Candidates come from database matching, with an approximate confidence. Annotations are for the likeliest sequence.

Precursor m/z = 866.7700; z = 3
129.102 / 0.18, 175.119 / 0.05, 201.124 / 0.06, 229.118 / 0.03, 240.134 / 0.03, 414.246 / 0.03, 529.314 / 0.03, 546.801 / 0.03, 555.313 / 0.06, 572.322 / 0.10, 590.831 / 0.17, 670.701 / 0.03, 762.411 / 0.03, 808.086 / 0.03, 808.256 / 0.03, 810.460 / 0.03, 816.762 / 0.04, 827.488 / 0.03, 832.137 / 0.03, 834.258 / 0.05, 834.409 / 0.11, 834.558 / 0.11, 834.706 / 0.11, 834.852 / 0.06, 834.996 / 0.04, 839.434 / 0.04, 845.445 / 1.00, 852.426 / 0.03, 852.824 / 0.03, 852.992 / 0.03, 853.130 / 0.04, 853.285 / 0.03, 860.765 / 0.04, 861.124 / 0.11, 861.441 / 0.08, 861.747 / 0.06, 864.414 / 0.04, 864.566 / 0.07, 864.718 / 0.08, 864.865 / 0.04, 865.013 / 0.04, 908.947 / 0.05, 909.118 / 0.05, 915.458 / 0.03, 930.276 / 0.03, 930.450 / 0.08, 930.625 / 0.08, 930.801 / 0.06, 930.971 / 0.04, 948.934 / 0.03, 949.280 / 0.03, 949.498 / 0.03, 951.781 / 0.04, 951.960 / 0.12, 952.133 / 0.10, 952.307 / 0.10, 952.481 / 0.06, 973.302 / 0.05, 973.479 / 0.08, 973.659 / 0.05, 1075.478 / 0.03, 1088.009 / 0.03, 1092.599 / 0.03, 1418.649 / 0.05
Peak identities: y(1) 175.119, y(7) 827.488, y(7)^2 414.246, y(10)^2 555.313, y(11)^2 590.831, b(9) 1075.478, b(12) 1418.649, y(7)-17 810.460, y(10)-17 1092.599, y(10)-17^2 546.801, precursor-18^3 860.765
Assignment: [+42.0106]-AAEM[+15.9949]ERESLITEAPNAPVTAQRR 0.60; else other 0.40

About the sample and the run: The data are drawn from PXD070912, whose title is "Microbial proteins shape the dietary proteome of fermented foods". Sample details: material: tempeh; extract: SDS lysate, S-Trap tryptic peptides. The protein sample was treated with trypsin for digestion. The spectra come from Orbitrap Exploris 480, and fragmentation was by HCD.